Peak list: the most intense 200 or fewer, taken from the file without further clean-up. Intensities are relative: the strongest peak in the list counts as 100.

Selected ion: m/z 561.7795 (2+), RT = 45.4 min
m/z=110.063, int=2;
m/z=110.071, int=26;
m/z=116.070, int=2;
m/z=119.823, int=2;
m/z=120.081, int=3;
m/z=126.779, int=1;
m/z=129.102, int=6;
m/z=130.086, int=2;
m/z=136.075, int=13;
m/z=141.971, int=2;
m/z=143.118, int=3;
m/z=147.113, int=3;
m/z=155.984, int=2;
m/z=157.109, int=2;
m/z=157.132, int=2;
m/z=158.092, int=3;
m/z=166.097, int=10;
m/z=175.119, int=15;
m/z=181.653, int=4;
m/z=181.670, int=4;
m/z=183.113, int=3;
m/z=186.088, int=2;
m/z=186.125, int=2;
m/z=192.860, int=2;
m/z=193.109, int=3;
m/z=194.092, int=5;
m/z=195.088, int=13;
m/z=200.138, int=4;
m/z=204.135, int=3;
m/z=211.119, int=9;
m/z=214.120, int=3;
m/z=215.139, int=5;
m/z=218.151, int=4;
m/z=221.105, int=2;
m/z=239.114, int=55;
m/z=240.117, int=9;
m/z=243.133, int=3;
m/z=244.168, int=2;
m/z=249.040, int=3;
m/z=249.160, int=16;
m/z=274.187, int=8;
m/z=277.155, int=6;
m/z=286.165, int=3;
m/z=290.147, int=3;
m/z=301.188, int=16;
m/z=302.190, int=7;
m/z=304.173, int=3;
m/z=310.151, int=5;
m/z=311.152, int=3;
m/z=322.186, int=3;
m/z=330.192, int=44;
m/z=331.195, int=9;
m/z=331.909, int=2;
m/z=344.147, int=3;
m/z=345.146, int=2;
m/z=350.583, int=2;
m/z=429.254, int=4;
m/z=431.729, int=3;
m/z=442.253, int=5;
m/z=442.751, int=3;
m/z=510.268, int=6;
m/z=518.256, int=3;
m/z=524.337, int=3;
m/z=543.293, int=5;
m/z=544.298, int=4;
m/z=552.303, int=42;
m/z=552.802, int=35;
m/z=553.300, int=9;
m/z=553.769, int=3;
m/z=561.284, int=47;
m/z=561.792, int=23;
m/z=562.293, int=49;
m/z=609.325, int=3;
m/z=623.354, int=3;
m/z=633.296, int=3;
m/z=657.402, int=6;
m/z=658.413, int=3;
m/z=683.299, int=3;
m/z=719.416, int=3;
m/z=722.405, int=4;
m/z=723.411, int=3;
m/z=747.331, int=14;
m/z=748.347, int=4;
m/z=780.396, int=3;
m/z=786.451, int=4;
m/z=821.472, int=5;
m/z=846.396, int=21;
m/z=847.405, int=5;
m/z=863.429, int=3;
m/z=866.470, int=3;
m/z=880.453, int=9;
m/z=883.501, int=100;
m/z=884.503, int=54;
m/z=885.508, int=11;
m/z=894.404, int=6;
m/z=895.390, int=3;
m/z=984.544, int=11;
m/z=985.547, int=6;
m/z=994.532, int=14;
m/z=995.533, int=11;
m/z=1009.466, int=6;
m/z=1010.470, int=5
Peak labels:
136.075  immonium Y
157.109  y1-H2O
158.092  y1-NH3
175.119  y1
249.160  a2
274.187  y2
277.155  b2
518.256  y4
747.331  y6
846.396  y7
847.405  y7 13C
1009.466  y8
1010.470  y8 13C
Suggested sequence: IYVNDEDVR
Posterior probability: 0.85
Calculated mass: 1121.5353 Da; Backbone bonds with an ion: 6 of 8; Taxon: Mycobacterium tuberculosis; Stretches of unproven order: N4-D5, E6-D7

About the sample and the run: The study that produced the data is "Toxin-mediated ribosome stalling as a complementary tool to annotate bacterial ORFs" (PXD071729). This one is from Mycobacterium tuberculosis H37Rv. The proteins underwent trypsin digestion. Measurements were performed with Orbitrap Eclipse as the instrument.